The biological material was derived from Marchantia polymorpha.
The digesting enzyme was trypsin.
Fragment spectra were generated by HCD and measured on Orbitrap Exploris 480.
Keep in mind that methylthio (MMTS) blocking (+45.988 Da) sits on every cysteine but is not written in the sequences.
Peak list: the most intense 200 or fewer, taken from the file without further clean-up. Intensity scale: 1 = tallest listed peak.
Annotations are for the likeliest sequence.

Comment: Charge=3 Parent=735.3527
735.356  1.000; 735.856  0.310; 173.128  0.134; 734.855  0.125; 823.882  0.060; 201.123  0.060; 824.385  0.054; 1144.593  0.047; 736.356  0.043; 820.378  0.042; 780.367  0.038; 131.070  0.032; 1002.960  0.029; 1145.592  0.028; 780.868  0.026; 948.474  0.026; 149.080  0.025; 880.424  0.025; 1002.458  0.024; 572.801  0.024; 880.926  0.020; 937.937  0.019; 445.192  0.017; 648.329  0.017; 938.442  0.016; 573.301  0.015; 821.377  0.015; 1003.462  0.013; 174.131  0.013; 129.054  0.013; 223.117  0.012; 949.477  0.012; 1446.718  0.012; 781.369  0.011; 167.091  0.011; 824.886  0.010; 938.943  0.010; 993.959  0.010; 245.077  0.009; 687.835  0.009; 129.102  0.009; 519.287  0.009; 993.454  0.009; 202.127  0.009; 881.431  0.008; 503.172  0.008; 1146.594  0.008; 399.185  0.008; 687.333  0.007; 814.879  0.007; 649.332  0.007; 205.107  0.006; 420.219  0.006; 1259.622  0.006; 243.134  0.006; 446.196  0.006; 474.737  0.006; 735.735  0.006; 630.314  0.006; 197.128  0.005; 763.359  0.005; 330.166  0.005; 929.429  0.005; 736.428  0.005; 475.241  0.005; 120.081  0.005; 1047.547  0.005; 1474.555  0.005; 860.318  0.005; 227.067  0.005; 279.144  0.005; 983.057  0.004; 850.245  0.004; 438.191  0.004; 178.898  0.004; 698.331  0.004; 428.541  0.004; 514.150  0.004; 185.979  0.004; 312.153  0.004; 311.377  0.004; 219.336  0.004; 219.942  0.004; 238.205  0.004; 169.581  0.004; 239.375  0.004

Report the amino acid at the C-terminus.
Arginine, i.e. R.

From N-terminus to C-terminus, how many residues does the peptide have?
21 residues long.

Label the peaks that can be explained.
mz,ion
420.22,y4
519.29,y5
648.33,y6
763.36,y7
820.38,y8
948.47,y9
474.74,y9++
1047.55,y10
1144.59,y11
572.80,y11++
1259.62,y12
630.31,y12++
687.33,y13++
780.37,y15++
823.88,y16++
880.42,y17++
937.94,y18++
1002.46,y19++
201.12,b2
330.17,b3
445.19,b4
814.88,y16-H2O++
929.43,y18-NH3++
993.45,y19-H2O++
312.15,b3-H2O
173.13,a2
197.13,internal-PV
227.07,internal-ED-H2O
243.13,internal-LE
245.08,internal-ED
174.13,a2 13C
202.13,b2 13C
446.20,b4 13C
475.24,y9++ 13C
573.30,y11++ 13C
649.33,y6 13C
687.84,y13++ 13C
780.87,y15++ 13C
781.37,y15++ 13C2
821.38,y8 13C
824.39,y16++ 13C
824.89,y16++ 13C2
880.93,y17++ 13C
881.43,y17++ 13C2
938.44,y18++ 13C
938.94,y18++ 13C2
949.48,y9 13C
993.96,y19-H2O++ 13C
1002.96,y19++ 13C
1003.46,y19++ 13C2
1145.59,y11 13C
1146.59,y11 13C2

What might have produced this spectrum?
  SLEDLSGENDPVKGDEVTSGR (confidence 0.90)